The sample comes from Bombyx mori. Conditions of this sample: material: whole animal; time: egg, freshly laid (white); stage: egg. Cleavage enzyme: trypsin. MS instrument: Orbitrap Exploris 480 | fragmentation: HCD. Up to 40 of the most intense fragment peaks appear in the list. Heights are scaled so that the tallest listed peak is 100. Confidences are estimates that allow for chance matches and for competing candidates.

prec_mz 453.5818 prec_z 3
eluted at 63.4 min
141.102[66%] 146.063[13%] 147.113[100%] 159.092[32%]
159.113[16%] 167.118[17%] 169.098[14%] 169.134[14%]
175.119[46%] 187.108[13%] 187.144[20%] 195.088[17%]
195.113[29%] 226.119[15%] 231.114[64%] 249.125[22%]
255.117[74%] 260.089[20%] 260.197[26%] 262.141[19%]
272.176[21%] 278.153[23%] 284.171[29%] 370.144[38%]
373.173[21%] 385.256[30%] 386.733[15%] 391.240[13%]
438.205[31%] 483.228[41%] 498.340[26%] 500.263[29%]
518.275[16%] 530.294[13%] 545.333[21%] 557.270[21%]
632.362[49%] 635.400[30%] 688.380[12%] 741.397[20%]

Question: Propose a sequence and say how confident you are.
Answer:
1) LWATDHHLPLR, very strong

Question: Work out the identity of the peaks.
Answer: 175.119 y1+ | 385.256 y3+ | 498.340 y4+ | 635.400 y5+ | 386.733 y6++ | 530.294 y9++ | 272.176 a2+ | 159.092 W immonium

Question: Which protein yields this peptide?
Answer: Transcription initiation factor TFIID subunit 5 (A0A8R2AQD8), residues 464 to 474.

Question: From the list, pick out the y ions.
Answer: y1, y3, y4, y5, y6 and y9.